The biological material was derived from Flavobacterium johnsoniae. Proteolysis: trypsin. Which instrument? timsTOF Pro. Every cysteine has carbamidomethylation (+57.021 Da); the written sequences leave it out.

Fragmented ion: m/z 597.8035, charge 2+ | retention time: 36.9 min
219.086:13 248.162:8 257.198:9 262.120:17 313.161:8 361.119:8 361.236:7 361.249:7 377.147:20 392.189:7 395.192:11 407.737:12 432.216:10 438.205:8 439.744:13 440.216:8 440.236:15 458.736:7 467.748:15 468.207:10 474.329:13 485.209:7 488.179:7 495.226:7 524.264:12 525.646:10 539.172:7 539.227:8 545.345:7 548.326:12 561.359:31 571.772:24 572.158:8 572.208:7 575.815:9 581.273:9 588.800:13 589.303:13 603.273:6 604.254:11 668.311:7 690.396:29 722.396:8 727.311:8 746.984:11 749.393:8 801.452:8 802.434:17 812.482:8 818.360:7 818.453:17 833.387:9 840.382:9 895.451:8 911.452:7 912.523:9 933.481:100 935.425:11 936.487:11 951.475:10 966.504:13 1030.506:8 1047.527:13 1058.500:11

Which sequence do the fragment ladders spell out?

A neutral mass of 1193.592 Da follows from the precursor at m/z 597.8035 with charge 2+.

y series (read from the C-terminus; start 19.018, water plus a proton):
y 361.249: +342.231 = a stretch of undetermined residues
y 474.329: +113.080 = L/I
y 561.359: +87.030 = S
y 690.396: +129.037 = E
y 818.453: +128.057 = Q
y 933.481: +115.028 = D
y 1047.527: +114.046 = N
Spacing between the final y ion and MH+: 147.07 = F

Stepping through the b ions from the N-terminus, beginning from a proton (1.007):
b2 262.120: +261.113 = tentatively F + N, order unknown
b3 377.147: +115.027 = D
b 935.425: +558.278 = a stretch of undetermined residues
From the end of the b ladder to the whole peptide (MH+, less water): 241.16 = tentatively K + L/I, order unknown

Given the precursor mass, the b ion at 935.425 and the y ion at 361.249 break bonds that are 101.07 apart: T

Sequence with mass gaps: FNDQESLT<gap 241.16>. I and L are not distinguished.

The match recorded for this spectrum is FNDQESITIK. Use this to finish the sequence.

241.16 = IK (calculated 241.179)
The whole peptide comes to 1193.593 Da, against 1193.592 measured.

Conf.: near certain, 99%
Assignments: 933.48: y(8); 561.36: y(5); 690.40: y(6); 377.15: b(3); 262.12: b(2); 818.45: y(7); 589.30: p-H2O^2 M+1; 588.80: p-H2O^2; 1047.53: y(9); 474.33: y(4); 524.26: y(9)^2; 935.43: b(8); 1030.51: y(9)-NH3; 488.18: b(4)-NH3; 361.25: y(3); 458.74: y(8)-NH3^2